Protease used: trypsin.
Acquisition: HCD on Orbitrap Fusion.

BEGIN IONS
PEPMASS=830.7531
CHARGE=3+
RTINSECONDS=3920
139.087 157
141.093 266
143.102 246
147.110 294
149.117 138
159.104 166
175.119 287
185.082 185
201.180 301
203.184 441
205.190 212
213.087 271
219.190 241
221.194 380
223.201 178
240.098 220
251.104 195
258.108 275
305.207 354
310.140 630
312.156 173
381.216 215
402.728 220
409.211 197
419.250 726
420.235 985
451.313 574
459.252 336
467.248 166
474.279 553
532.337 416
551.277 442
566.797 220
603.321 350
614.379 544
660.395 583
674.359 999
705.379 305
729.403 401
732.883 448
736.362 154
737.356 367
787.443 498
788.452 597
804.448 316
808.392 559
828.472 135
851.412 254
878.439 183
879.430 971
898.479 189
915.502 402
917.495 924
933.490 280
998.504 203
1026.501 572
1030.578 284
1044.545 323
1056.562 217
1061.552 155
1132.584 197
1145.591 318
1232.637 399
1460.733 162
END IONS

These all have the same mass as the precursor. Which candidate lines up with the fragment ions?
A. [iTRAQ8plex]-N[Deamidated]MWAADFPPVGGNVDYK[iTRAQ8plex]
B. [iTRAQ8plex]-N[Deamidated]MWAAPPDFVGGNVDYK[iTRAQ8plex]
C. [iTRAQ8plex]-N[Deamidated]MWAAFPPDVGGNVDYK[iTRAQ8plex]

C: [iTRAQ8plex]-N[Deamidated]MWAAFPPDVGGNVDYK[iTRAQ8plex]. The counts of b and y ions that match are 10 for A, 10 for B and 12 for C.

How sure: very high
Fragment assignments: 310.14 int. PPD, 312.16 int. PDV, 420.24 b1, 451.31 y1, 551.28 b2, 614.38 y2, 729.40 y3, 732.88 y11²⁺, 737.36 b3, 808.39 b4, 828.47 y4, 879.43 b5, 998.50 a6, 1026.50 b6, 1056.56 y7